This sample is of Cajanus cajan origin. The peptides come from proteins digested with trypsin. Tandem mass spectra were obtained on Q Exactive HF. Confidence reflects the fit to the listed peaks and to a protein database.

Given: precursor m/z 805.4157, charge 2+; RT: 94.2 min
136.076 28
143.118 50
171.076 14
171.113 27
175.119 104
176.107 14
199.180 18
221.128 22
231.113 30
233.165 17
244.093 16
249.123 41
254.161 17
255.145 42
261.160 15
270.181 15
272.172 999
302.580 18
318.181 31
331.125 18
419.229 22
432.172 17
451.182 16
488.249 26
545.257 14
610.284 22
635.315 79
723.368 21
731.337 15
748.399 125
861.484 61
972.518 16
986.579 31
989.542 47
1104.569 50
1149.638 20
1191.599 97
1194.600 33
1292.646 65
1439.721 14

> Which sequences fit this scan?
GLFTSDQILFTDPR
Chance of being right: 0.99

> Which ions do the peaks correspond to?
175.12 is y1+ +R, 272.17 is y2+ +P, 488.25 is y4+ +TD, 635.32 is y5+ +F, 748.40 is y6+ +L, 861.48 is y7+ +I, 989.54 is y8+ +Q, 1104.57 is y9+ +D, 1191.60 is y10+ +S, 1292.65 is y11+ +T, 1439.72 is y12+ +F, 171.11 is b2+ +GL, 318.18 is b3+ +F, 419.23 is b4+ +T, 254.16 is y2-H2O+, 255.15 is y2-NH3+, 972.52 is y8-NH3+, 731.34 is b7-H2O+, 143.12 is a2+, 221.13 is int. FT-CO, 231.11 is int. FT-H2O, 233.17 is int. LF-CO, 244.09 is int. DQ, 249.12 is int. FT, 261.16 is int. LF, 331.13 is int. SDQ, 432.17 is int. TSDQ, 451.18 is int. FTSD
Probably co-isolated: GVLFGTEALLNEYGK [z=2] - 270.18 is b3+, 610.28 is y5+, 723.37 is y6+, 1194.60 is y11+